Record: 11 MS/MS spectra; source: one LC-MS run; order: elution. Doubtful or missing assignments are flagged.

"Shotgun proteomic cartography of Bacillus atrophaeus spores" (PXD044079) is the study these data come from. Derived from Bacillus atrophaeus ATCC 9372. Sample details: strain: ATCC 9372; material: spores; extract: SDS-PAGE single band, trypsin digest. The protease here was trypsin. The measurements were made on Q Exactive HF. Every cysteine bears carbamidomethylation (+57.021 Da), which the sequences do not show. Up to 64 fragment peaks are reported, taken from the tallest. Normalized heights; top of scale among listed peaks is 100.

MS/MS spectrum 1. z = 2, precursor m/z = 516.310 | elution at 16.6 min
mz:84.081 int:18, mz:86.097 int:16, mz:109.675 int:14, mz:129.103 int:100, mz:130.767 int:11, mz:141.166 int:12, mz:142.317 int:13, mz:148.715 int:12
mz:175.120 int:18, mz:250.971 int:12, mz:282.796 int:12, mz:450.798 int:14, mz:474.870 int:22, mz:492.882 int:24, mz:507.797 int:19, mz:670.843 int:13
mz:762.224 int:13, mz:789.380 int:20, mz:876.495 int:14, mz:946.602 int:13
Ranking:
1. KHLDHILR	0.55
2. something unlisted	0.45
Annotated peaks: K-17 immonium (84.081), L/I immonium (86.097), y1 (175.120), precursor-17^2 (507.797)

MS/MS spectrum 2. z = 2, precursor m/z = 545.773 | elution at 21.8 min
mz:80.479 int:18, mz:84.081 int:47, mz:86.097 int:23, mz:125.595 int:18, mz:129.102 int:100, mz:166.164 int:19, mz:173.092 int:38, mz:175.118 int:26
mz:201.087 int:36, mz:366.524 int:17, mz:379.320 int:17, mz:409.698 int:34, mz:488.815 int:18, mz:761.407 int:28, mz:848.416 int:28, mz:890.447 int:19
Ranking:
1. AEESSQLAGAK	0.60
2. something unlisted	0.40
Annotated peaks: K-17 immonium (84.081), L/I immonium (86.097), y1-18 (129.102), a2 (173.092), b2 (201.087), y8 (761.407), y9 (890.447)

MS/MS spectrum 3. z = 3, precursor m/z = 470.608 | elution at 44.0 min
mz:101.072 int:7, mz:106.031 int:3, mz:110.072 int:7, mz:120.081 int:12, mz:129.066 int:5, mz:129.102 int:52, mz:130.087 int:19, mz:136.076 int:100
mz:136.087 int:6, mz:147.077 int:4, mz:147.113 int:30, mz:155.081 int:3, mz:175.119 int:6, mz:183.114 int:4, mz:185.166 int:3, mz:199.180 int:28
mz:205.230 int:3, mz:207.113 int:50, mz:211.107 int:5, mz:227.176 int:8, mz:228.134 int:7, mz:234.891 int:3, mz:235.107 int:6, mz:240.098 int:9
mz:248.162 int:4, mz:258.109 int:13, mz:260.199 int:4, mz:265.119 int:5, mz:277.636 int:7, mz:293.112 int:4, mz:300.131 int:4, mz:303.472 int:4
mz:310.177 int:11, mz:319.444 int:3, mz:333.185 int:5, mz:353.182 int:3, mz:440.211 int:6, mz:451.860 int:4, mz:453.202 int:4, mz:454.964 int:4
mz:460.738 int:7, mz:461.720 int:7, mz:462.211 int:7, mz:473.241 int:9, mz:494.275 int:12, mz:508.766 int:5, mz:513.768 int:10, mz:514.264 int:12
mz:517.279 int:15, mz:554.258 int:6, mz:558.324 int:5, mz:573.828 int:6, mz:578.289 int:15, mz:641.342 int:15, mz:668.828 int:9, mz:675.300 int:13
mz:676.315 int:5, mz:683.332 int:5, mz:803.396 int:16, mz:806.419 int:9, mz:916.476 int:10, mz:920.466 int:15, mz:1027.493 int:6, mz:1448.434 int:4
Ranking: unassigned

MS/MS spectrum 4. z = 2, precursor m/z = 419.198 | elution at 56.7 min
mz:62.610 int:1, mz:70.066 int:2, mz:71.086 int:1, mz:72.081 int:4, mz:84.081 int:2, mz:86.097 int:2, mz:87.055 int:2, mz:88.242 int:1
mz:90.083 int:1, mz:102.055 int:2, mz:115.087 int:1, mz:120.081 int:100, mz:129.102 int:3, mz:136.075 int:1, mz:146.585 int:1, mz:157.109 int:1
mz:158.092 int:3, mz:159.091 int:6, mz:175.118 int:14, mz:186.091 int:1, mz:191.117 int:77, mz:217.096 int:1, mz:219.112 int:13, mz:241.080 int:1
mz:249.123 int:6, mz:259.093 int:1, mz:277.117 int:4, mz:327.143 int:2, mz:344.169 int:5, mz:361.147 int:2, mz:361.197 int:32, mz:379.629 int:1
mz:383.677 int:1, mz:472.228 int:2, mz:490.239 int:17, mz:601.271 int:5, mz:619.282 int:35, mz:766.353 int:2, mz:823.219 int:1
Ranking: unassigned

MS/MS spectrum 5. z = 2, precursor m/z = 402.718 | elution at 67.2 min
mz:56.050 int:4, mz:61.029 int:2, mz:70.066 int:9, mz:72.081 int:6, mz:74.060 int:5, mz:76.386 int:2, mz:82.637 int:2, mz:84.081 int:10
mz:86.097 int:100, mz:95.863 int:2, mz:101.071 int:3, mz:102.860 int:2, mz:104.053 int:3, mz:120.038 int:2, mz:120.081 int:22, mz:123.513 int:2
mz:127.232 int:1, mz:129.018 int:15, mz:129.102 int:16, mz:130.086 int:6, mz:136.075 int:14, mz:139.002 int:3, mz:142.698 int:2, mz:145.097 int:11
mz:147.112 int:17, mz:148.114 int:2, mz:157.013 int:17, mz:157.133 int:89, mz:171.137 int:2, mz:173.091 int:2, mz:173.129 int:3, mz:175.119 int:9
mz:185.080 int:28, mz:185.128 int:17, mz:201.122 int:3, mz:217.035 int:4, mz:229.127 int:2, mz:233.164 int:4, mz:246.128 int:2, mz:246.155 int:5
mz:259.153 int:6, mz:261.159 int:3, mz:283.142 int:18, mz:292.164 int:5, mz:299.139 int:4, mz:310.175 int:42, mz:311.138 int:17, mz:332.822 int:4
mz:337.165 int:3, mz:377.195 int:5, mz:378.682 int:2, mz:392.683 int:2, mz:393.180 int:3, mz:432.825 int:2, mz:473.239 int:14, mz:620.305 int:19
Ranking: none found

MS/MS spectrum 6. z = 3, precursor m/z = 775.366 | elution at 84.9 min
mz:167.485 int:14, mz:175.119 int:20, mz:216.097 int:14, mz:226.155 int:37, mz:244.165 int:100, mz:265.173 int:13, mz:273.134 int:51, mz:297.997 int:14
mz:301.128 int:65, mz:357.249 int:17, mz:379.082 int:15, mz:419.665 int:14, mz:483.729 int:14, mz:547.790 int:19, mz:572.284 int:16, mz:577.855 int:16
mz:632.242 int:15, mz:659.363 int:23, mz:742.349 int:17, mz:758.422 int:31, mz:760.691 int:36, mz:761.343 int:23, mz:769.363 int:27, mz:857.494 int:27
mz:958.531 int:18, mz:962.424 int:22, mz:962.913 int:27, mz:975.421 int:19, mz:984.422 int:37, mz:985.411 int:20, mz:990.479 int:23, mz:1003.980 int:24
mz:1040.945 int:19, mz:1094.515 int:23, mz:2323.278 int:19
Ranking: not identified

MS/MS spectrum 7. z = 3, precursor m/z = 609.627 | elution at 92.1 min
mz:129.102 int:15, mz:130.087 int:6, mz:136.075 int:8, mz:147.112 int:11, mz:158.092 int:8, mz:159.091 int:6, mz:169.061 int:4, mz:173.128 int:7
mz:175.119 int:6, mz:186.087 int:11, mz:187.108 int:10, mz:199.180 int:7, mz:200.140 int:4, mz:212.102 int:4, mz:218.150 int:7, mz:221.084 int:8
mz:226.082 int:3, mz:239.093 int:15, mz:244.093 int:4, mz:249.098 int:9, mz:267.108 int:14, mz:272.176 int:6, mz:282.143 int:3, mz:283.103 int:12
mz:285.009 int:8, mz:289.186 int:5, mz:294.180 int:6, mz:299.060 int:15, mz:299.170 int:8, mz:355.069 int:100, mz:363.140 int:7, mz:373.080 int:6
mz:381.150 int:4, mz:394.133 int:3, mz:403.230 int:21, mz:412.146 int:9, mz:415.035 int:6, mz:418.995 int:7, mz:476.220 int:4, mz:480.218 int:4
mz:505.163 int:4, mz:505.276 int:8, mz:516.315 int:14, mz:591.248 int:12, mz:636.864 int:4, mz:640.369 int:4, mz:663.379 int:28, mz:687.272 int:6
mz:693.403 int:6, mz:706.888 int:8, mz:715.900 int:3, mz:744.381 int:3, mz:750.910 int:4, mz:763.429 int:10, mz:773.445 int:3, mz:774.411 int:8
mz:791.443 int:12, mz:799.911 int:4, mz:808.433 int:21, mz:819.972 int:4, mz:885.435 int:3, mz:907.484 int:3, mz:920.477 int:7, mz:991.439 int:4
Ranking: no peptide assigned

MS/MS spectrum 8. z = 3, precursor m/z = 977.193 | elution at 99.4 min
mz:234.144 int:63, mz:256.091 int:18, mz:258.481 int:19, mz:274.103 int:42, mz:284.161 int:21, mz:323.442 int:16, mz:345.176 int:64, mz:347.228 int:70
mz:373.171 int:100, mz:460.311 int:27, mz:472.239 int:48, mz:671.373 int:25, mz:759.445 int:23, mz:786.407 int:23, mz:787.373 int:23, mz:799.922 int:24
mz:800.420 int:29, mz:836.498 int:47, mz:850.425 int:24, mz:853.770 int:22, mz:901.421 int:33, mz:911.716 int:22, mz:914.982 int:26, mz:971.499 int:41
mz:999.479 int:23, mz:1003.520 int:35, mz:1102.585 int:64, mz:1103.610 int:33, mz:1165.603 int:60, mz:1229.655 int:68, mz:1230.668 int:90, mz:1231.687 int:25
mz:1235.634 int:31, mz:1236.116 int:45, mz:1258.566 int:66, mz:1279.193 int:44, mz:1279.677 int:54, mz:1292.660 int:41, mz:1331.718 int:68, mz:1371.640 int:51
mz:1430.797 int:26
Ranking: no confident match

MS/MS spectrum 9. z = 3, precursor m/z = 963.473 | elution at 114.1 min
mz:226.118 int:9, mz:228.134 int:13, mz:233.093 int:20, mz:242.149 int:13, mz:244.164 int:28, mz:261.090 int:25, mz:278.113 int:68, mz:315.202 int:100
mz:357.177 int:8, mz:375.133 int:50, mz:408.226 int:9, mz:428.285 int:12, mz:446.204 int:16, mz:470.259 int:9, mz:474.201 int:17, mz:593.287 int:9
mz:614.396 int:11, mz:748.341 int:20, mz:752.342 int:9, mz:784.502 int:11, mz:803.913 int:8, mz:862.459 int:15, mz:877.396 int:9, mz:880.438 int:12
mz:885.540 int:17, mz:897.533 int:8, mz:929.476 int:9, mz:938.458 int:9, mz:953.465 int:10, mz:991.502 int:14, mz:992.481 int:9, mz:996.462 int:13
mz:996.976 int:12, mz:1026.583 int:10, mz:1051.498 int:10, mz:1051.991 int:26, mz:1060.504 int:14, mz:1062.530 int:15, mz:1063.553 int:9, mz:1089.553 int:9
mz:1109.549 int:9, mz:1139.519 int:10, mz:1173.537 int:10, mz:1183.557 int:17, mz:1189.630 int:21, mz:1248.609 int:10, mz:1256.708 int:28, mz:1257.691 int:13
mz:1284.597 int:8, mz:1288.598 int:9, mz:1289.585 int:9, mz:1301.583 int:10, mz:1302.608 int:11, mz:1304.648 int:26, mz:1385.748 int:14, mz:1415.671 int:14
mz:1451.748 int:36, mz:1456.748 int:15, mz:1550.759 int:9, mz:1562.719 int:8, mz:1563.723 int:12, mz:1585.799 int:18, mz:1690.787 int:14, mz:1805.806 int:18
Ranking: no reliable match

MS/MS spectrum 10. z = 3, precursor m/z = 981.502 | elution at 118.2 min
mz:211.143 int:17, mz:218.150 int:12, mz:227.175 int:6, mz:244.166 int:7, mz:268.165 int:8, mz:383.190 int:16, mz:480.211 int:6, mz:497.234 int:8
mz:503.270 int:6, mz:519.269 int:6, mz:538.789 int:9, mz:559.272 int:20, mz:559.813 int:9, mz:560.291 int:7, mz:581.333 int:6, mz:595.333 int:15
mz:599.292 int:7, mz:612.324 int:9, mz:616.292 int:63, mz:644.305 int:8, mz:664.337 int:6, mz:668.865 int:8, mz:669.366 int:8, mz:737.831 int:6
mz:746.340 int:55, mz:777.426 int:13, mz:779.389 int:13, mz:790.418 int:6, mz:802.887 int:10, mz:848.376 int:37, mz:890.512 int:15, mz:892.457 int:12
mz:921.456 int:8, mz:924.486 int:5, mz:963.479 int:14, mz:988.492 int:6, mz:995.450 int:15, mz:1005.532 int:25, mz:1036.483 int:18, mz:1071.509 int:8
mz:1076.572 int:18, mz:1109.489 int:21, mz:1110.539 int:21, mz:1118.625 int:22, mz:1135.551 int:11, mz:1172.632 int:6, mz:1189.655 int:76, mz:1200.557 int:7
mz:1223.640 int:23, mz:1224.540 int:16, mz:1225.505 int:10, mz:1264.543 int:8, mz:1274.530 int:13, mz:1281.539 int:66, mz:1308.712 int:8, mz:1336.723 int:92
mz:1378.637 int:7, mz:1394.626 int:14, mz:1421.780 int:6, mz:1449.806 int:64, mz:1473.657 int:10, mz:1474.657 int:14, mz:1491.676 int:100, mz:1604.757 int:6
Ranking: no reliable match

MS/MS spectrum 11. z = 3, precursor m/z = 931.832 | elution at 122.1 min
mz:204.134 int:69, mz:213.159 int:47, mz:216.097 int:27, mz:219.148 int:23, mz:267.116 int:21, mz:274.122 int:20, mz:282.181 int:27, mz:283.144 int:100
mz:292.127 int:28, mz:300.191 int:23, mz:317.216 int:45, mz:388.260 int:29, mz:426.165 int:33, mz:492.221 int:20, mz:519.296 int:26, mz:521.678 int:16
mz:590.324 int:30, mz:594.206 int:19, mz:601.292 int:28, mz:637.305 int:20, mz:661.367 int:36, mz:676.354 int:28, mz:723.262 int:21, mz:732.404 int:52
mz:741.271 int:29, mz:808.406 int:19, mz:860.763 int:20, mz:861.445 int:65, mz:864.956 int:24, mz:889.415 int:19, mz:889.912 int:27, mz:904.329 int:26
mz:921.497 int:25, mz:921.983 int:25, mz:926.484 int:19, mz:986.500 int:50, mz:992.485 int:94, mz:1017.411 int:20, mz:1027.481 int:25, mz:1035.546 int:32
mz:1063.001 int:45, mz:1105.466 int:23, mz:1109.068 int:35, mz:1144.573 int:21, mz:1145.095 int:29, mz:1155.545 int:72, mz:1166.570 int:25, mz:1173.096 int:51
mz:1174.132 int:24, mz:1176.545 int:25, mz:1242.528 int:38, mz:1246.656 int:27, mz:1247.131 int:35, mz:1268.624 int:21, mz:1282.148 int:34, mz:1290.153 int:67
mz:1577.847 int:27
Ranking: unknown